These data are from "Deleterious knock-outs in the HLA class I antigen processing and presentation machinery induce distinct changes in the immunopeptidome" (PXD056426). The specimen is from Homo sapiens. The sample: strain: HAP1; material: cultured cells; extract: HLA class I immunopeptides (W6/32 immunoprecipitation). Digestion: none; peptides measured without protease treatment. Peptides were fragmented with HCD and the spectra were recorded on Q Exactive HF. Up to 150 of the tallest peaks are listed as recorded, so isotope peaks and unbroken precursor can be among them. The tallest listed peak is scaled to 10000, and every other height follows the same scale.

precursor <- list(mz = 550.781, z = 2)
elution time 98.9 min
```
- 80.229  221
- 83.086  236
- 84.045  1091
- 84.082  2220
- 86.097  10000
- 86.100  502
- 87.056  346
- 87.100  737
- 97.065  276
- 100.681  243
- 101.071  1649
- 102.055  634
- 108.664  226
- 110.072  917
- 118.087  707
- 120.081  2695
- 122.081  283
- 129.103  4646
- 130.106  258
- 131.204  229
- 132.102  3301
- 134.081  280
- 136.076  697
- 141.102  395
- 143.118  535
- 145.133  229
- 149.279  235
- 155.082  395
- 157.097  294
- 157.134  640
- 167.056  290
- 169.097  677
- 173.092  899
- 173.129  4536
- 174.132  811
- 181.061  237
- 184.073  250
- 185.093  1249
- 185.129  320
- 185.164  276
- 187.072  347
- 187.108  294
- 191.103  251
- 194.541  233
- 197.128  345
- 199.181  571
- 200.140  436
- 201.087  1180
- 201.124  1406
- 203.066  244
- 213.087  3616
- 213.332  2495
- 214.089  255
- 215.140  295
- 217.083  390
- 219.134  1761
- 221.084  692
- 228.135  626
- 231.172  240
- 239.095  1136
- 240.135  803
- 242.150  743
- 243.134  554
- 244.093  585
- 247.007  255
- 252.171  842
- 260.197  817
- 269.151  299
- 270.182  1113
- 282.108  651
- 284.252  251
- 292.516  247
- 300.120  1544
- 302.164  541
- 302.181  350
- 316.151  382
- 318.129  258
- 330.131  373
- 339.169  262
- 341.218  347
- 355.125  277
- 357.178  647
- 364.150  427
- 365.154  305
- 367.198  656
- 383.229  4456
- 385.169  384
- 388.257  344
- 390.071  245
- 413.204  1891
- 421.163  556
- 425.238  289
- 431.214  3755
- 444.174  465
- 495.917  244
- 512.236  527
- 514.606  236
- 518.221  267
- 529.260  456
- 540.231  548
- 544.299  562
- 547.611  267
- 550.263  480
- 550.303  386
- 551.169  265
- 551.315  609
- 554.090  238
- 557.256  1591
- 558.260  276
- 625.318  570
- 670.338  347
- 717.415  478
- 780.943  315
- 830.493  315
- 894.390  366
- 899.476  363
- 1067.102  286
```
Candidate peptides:
- AEENLIPDSL	very high
Modified residues: none
Theoretical neutral mass: 1099.5397 Da
Share of listed intensity explained: 36%
Backbone bonds with an ion: 7 of 9
Organism: Homo sapiens
Residues whose order the peaks leave open: A1-E2, P7-D8
Peaks accounted for:
immonium E-H2O 84.045
immonium L/I 86.097
immonium N 87.056
immonium L/I isotope 87.100
immonium E 102.055
y1 132.102
a2 173.092
b2 201.087
y2-H2O 201.124
y2 219.134
int PDS-H2O 282.108
int PDS 300.120
y3-H2O 316.151
b3 330.131
int ENL-H2O 339.169
int NLI 341.218
int ENL 357.178
y4-H2O 413.204
y4 431.214
b4 444.174
a5 529.260
b5-NH3 540.231
y5 544.299
b5 557.256
b5 isotope 558.260
b6 670.338